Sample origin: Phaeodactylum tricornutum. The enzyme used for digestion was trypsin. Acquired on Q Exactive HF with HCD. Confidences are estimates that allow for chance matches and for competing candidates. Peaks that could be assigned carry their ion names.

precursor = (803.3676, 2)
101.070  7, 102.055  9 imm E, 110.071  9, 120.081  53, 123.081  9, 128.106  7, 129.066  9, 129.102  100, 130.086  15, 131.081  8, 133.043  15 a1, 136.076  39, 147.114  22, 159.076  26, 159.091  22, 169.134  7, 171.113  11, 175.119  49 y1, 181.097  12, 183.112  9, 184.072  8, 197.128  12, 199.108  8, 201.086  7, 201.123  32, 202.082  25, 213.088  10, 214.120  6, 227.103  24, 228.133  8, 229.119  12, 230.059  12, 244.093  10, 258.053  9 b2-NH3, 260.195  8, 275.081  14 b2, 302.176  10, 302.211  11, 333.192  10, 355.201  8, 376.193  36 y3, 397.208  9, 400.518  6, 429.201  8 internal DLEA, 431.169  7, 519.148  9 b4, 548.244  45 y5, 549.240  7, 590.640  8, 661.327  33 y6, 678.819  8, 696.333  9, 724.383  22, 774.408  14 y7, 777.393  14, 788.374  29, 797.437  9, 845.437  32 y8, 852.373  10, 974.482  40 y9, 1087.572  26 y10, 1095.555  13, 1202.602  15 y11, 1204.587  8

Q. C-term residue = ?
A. Arginine, written R.

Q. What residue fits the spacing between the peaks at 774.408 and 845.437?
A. With a residue mass of 71.037, alanine (A) matches the gap of 71.029.

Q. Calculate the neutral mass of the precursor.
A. 1604.721 Da, calculated as (m/z − 1.00728) × 2.

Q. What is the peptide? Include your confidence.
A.
1. C[+57.0215]NEDLEALIGDSNR (confidence 0.90)

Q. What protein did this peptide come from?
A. Gamma-coat protein (PTTT1_LOCUS44945, A0A8J9T4H5), residues 352 to 365.

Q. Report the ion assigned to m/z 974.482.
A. At m/z 974.482: y9, corresponding to the last 9 residues (EALIGDSNR), charge 1+.

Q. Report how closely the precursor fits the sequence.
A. The error is +6.6 ppm relative to the theoretical m/z of 803.3623.